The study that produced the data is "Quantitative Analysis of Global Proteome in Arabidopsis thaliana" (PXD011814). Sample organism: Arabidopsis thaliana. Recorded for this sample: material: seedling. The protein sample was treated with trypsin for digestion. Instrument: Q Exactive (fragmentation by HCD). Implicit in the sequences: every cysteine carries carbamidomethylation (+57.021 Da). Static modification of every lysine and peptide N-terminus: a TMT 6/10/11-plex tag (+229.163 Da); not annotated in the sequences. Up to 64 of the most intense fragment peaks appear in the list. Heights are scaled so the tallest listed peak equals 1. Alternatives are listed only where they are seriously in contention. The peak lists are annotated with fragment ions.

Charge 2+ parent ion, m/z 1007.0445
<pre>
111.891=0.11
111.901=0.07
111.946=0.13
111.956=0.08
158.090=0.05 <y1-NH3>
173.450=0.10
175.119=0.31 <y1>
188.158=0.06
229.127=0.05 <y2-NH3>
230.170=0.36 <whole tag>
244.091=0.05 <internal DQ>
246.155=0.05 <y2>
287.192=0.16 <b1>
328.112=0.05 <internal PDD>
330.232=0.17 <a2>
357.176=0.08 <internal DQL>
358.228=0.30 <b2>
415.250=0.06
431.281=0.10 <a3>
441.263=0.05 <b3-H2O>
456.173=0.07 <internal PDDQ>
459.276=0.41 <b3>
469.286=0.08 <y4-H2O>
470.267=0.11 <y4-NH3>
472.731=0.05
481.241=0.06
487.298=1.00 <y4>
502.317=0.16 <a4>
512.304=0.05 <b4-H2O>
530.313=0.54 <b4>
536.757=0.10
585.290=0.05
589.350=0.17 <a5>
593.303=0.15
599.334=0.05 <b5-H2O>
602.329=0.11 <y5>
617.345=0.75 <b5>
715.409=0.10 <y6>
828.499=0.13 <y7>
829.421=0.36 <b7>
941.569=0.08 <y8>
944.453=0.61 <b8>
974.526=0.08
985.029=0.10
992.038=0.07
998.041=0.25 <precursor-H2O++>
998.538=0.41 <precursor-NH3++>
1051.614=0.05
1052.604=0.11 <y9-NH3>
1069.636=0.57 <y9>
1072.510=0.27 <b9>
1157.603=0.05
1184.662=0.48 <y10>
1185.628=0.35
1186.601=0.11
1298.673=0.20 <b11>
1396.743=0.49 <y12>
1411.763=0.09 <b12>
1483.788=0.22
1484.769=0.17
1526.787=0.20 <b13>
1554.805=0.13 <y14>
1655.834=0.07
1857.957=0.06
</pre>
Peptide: GATASPDDQLLIDQLAR, probability 99%
Mods: only the fixed ones; Molecular formula: C83[13C]4H146N23[15N]O30; Error: +0.2 ppm; Cleavages seen: 14 of 16; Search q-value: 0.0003; Neutral mass: 2012.074 Da